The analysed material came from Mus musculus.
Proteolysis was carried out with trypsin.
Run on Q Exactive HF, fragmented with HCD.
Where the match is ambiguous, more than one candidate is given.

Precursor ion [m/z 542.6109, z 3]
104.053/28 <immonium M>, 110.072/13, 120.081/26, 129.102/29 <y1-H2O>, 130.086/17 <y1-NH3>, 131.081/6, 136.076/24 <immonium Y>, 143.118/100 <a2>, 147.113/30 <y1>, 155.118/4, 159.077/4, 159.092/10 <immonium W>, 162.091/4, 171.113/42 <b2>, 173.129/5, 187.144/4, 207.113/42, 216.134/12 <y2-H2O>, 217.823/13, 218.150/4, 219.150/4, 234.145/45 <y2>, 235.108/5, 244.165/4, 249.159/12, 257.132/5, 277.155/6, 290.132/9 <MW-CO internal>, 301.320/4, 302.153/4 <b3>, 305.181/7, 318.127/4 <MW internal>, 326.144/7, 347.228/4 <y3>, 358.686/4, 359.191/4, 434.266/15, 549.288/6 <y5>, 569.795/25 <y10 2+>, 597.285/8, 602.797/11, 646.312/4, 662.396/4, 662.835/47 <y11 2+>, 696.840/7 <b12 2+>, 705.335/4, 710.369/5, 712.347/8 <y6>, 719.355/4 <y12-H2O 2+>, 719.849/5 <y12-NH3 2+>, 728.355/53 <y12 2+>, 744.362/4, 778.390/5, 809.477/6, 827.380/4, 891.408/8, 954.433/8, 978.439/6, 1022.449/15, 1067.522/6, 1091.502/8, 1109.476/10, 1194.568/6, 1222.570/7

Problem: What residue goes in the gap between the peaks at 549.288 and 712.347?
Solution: A residue mass of 163.063, that of tyrosine (Y), matches the observed gap of 163.059.

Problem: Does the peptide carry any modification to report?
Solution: No reportable modification.

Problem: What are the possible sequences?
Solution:
* AVMWGRNVYDSISK - 0.99

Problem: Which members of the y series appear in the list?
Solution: y1, y2, y3, y5, y6, y10, y11 and y12.

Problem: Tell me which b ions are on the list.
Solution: b2, b3 and b12.

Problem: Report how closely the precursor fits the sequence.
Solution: m/z calculated: 542.6083. Resulting error: +4.7 ppm.

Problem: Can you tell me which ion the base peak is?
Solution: Identity of m/z 143.118: a2 - the first 2 residues (AV), charge 1+, minus CO.